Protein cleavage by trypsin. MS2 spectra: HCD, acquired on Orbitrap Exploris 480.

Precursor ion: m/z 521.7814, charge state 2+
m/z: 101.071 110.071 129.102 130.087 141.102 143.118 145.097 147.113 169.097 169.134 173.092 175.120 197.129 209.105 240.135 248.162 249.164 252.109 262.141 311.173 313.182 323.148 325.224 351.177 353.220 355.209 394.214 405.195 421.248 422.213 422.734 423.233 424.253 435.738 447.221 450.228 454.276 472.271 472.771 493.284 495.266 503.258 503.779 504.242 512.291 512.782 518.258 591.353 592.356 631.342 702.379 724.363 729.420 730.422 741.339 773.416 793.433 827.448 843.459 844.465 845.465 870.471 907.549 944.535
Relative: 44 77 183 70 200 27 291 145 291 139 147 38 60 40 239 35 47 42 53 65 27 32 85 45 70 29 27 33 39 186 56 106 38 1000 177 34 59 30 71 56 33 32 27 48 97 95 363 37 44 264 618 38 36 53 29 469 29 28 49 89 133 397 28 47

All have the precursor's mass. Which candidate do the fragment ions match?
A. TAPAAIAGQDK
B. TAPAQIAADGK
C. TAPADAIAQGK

A
Counting the matched b and y ions gives 10 for A, 6 for B and 6 for C.

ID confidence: near certain
Identified fragments:
147.113,y1+
262.141,y2+
447.221,y4+
518.258,y5+
631.342,y6+
702.379,y7+
773.416,y8+
870.471,y9+
435.738,y9++
173.092,b2+
129.102,y1-H2O+
130.087,y1-NH3+
145.097,a2+
141.102,int(AP-CO)
169.097,int(AP)
240.135,int(APA)
311.173,int(APAA)
353.220,int(PAAI)
424.253,int(PAAIA)
101.071,imm(Q)